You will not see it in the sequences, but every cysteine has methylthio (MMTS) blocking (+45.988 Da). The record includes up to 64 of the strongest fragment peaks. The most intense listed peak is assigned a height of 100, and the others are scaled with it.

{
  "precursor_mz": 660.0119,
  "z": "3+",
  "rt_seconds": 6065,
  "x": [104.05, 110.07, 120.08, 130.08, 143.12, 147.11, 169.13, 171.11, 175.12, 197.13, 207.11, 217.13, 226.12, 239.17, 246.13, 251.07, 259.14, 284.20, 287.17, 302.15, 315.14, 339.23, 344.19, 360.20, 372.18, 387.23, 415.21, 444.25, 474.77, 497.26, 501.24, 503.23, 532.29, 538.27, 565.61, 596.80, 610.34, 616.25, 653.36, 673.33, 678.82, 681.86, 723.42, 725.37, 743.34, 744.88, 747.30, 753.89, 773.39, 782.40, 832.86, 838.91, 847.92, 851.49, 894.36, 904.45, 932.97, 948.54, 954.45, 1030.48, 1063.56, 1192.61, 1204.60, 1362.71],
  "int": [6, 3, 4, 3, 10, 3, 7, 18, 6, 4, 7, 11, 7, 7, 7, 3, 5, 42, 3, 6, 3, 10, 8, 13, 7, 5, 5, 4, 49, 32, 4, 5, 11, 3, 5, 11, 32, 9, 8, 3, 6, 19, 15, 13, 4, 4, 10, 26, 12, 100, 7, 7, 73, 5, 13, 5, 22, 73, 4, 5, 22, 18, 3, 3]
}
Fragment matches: none
Best hit: unknown
Precursor neutral mass: 1977.014 Da

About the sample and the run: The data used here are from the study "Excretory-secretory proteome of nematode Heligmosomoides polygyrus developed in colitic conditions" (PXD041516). The sample comes from Heligmosomoides polygyrus bakeri. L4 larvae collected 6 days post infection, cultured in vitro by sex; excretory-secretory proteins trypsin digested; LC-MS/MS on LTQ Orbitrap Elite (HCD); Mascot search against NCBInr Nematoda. Conditions of this sample: material: excretory-secretory products; time: L4 stage (6 days post infection). Proteolysis was carried out with trypsin. Instrument used: LTQ Orbitrap Elite.